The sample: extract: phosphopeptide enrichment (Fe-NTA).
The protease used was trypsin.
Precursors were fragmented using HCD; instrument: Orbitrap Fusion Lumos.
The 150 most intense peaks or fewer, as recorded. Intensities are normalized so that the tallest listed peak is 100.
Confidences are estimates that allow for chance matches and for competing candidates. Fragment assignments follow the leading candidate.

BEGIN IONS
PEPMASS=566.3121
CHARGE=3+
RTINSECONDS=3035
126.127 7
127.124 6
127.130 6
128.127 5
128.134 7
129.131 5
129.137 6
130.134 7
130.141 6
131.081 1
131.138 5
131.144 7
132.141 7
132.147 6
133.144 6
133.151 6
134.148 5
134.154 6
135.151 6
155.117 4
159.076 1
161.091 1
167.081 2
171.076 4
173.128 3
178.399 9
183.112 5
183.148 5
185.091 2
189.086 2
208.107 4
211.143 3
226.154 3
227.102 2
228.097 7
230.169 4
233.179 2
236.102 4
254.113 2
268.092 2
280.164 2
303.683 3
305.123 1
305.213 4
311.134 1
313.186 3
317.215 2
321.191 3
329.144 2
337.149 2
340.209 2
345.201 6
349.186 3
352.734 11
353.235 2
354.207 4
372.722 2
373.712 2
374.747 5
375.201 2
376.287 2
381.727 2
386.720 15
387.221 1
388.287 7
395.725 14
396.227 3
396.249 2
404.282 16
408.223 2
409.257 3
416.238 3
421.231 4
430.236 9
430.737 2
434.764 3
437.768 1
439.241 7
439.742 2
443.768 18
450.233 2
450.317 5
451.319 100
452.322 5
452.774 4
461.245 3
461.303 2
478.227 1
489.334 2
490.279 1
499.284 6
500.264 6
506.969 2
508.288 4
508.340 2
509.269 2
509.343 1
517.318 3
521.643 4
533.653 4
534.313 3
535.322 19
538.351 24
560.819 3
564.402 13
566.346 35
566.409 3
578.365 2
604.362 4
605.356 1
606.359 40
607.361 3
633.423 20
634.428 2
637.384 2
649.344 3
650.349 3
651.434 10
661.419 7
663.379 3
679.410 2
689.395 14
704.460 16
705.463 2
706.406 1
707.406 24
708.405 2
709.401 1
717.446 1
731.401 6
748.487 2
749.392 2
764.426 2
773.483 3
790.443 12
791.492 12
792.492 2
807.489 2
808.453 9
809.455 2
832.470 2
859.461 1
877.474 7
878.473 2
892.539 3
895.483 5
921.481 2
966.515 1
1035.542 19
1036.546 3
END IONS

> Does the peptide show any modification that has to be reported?
Yes; a TMTpro tag on the N-terminus, phosphorylation on S8 and a TMTpro tag on K10.

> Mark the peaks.
451.319 = y1, 564.402 = y2, 731.401 = y3, 404.282 = b1, 535.322 = b2, 606.359 = b3, 707.406 = b4, 808.453 = b5, 895.483 = b6, 966.515 = b7, 633.423 = y3-H3PO4, 317.215 = y3-H3PO4^2, 704.460 = y4-H3PO4, 352.734 = y4-H3PO4^2, 791.492 = y5-H3PO4, 396.249 = y5-H3PO4^2, 892.539 = y6-H3PO4, 689.395 = b4-H2O, 790.443 = b5-H2O, 877.474 = b6-H2O, 1035.542 = b8-H3PO4, 376.287 = a1, 578.365 = a3, 679.410 = a4, 533.653 = precursor-H3PO4^3, 131.081 = int(SA-CO), 159.076 = int(SA), 161.091 = int(TS-CO), 171.076 = int(TS-H2O), 189.086 = int(TS), 305.213 = tag ion, 126.127 = reporter, 127.124 = reporter, 127.130 = reporter, 128.127 = reporter, 128.134 = reporter, 129.131 = reporter, 129.137 = reporter, 130.134 = reporter, 130.141 = reporter, 131.138 = reporter, 131.144 = reporter, 132.141 = reporter, 132.147 = reporter, 133.144 = reporter, 133.151 = reporter, 134.148 = reporter, 134.154 = reporter, 135.151 = reporter, 353.235 = y4-H3PO4^2+i, 452.322 = y1+i, 607.361 = b3+i, 634.428 = y3-H3PO4+i, 705.463 = y4-H3PO4+i, 708.405 = b4+i, 792.492 = y5-H3PO4+i, 809.455 = b5+i, 878.473 = b6-H2O+i, 1036.546 = b8-H3PO4+i

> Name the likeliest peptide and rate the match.
[TMTpro]-VMATTSAS[Phospho]LK[TMTpro] (confidence 99%)

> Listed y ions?
y1, y2 and y3.